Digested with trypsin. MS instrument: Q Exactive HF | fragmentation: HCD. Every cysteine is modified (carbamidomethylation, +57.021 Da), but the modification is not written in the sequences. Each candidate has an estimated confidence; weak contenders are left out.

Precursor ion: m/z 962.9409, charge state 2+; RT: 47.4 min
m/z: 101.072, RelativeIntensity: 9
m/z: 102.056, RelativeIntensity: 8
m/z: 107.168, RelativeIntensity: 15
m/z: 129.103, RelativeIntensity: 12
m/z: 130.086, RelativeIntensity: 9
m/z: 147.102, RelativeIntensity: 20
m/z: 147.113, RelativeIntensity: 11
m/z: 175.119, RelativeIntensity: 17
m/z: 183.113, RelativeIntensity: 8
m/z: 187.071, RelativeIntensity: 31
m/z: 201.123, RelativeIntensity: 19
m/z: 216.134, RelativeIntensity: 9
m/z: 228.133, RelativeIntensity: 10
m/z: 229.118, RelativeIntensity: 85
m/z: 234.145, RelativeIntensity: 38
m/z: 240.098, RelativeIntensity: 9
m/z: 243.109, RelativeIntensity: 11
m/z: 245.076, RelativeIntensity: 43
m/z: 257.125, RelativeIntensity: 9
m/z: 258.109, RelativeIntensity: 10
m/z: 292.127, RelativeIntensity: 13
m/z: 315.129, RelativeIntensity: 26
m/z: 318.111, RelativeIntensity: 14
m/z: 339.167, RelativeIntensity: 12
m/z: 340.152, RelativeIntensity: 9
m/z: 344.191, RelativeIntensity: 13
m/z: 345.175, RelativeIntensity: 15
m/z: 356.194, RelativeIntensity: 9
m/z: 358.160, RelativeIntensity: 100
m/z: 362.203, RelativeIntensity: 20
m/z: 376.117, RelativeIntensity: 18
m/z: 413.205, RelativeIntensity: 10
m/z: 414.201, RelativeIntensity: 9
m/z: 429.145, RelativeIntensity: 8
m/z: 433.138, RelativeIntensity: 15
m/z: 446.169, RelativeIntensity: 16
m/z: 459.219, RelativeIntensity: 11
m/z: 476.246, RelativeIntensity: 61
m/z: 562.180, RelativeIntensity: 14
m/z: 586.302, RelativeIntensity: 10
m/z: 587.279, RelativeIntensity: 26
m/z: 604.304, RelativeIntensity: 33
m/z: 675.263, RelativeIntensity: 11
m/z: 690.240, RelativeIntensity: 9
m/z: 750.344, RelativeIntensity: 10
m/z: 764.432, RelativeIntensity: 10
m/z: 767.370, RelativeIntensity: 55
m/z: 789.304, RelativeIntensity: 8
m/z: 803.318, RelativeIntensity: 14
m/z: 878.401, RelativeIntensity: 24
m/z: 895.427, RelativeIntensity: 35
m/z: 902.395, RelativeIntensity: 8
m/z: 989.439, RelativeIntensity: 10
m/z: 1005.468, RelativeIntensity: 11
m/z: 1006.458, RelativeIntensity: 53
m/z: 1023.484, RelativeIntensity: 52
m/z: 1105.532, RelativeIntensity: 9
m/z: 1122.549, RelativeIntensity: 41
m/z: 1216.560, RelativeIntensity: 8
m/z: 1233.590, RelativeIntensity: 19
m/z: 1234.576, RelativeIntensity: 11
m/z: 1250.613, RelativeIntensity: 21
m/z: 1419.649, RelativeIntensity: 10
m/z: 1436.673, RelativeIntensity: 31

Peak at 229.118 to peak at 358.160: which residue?
Spacing 129.042 -> glutamate (E), residue mass 129.043.

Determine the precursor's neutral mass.
Taking the proton mass 1.00728 off the m/z and then multiplying by 2 gives 1923.867 Da.

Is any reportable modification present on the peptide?
Negative.

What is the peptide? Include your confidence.
  IDEMGEQVQQYQNQSK, probability 99%

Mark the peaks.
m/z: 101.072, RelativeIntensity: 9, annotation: Imm-Q
m/z: 102.056, RelativeIntensity: 8, annotation: Imm-E
m/z: 107.168, RelativeIntensity: 15, annotation: ?
m/z: 129.103, RelativeIntensity: 12, annotation: y(1)-H2O
m/z: 130.086, RelativeIntensity: 9, annotation: y(1)-NH3
m/z: 147.102, RelativeIntensity: 20, annotation: ?
m/z: 147.113, RelativeIntensity: 11, annotation: y(1)
m/z: 175.119, RelativeIntensity: 17, annotation: ?
m/z: 183.113, RelativeIntensity: 8, annotation: ?
m/z: 187.071, RelativeIntensity: 31, annotation: GE internal
m/z: 201.123, RelativeIntensity: 19, annotation: a(2)
m/z: 216.134, RelativeIntensity: 9, annotation: y(2)-H2O
m/z: 228.133, RelativeIntensity: 10, annotation: QV internal
m/z: 229.118, RelativeIntensity: 85, annotation: b(2)
m/z: 234.145, RelativeIntensity: 38, annotation: y(2)
m/z: 240.098, RelativeIntensity: 9, annotation: EQ-H2O internal
m/z: 243.109, RelativeIntensity: 11, annotation: QN internal
m/z: 245.076, RelativeIntensity: 43, annotation: DE internal
m/z: 257.125, RelativeIntensity: 9, annotation: QQ internal
m/z: 258.109, RelativeIntensity: 10, annotation: EQ internal
m/z: 292.127, RelativeIntensity: 13, annotation: QY internal
m/z: 315.129, RelativeIntensity: 26, annotation: GEQ internal
m/z: 318.111, RelativeIntensity: 14, annotation: EMG internal
m/z: 339.167, RelativeIntensity: 12, annotation: ?
m/z: 340.152, RelativeIntensity: 9, annotation: b(3)-H2O
m/z: 344.191, RelativeIntensity: 13, annotation: y(3)-H2O
m/z: 345.175, RelativeIntensity: 15, annotation: y(3)-NH3
m/z: 356.194, RelativeIntensity: 9, annotation: QVQ internal
m/z: 358.160, RelativeIntensity: 100, annotation: b(3)
m/z: 362.203, RelativeIntensity: 20, annotation: y(3)
m/z: 376.117, RelativeIntensity: 18, annotation: DEM internal
m/z: 413.205, RelativeIntensity: 10, annotation: ?
m/z: 414.201, RelativeIntensity: 9, annotation: GEQV internal
m/z: 429.145, RelativeIntensity: 8, annotation: ?
m/z: 433.138, RelativeIntensity: 15, annotation: DEMG internal
m/z: 446.169, RelativeIntensity: 16, annotation: MGEQ internal
m/z: 459.219, RelativeIntensity: 11, annotation: y(4)-NH3
m/z: 476.246, RelativeIntensity: 61, annotation: y(4)
m/z: 562.180, RelativeIntensity: 14, annotation: ?
m/z: 586.302, RelativeIntensity: 10, annotation: ?
m/z: 587.279, RelativeIntensity: 26, annotation: y(5)-NH3
m/z: 604.304, RelativeIntensity: 33, annotation: y(5)
m/z: 675.263, RelativeIntensity: 11, annotation: b(6)
m/z: 690.240, RelativeIntensity: 9, annotation: ?
m/z: 750.344, RelativeIntensity: 10, annotation: y(6)-NH3
m/z: 764.432, RelativeIntensity: 10, annotation: ?
m/z: 767.370, RelativeIntensity: 55, annotation: y(6)
m/z: 789.304, RelativeIntensity: 8, annotation: ?
m/z: 803.318, RelativeIntensity: 14, annotation: b(7)
m/z: 878.401, RelativeIntensity: 24, annotation: y(7)-NH3
m/z: 895.427, RelativeIntensity: 35, annotation: y(7)
m/z: 902.395, RelativeIntensity: 8, annotation: b(8)
m/z: 989.439, RelativeIntensity: 10, annotation: ?
m/z: 1005.468, RelativeIntensity: 11, annotation: y(8)-H2O
m/z: 1006.458, RelativeIntensity: 53, annotation: y(8)-NH3
m/z: 1023.484, RelativeIntensity: 52, annotation: y(8)
m/z: 1105.532, RelativeIntensity: 9, annotation: y(9)-NH3
m/z: 1122.549, RelativeIntensity: 41, annotation: y(9)
m/z: 1216.560, RelativeIntensity: 8, annotation: ?
m/z: 1233.590, RelativeIntensity: 19, annotation: y(10)-NH3
m/z: 1234.576, RelativeIntensity: 11, annotation: ?
m/z: 1250.613, RelativeIntensity: 21, annotation: y(10)
m/z: 1419.649, RelativeIntensity: 10, annotation: y(12)-NH3
m/z: 1436.673, RelativeIntensity: 31, annotation: y(12)

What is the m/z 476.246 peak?
m/z: 476.246 | Ion: y(4) | Description: the last 4 residues (NQSK), charge 1+

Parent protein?
Dynein gamma chain, flagellar outer arm (ODA2, Q39575), residues 1280 to 1295.